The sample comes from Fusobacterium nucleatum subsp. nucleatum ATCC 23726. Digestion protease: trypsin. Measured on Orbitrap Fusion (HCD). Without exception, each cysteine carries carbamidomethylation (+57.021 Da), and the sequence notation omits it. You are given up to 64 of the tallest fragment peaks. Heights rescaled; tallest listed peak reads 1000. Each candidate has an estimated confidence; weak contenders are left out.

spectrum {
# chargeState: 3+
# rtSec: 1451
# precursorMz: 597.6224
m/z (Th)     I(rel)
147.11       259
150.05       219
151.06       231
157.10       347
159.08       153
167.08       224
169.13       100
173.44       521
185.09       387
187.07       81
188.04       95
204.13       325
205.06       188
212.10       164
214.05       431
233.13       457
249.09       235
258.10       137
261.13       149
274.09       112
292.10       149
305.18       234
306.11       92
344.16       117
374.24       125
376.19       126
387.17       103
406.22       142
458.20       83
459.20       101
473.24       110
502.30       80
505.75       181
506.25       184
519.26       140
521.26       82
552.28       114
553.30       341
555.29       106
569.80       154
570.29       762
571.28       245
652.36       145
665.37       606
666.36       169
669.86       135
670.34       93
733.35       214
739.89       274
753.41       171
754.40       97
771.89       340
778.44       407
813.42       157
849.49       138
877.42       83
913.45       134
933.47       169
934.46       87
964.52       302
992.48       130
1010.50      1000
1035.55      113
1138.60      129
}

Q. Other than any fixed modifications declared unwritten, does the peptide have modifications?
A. The answer is yes: oxidation on M2 and oxidation on M4.

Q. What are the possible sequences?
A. TM[Oxidation]GM[Oxidation]SLKPCTVFTTGK
Confidence: near certain, 99%
Runners-up: none found

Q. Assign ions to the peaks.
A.
147.11 → y1
185.09 → b2-CH4SO
204.13 → y2
249.09 → b2
305.18 → y3
306.11 → b3
406.22 → y4
458.20 → PCTV internal
505.75 → y9(2+)
506.25 → y9(2+)+i
553.30 → y5
569.80 → y10(2+)
652.36 → y6
669.86 → y12(2+)
739.89 → y14-CH4SO(2+)
753.41 → y7
771.89 → y14(2+)
913.45 → y8
992.48 → y9-H2O
1010.50 → y9
1138.60 → y10
Probably co-isolated: GTANAIYQNIK (2+), giving b2 159.08, y3 374.24, y4 502.30, y5 665.37, y6 778.44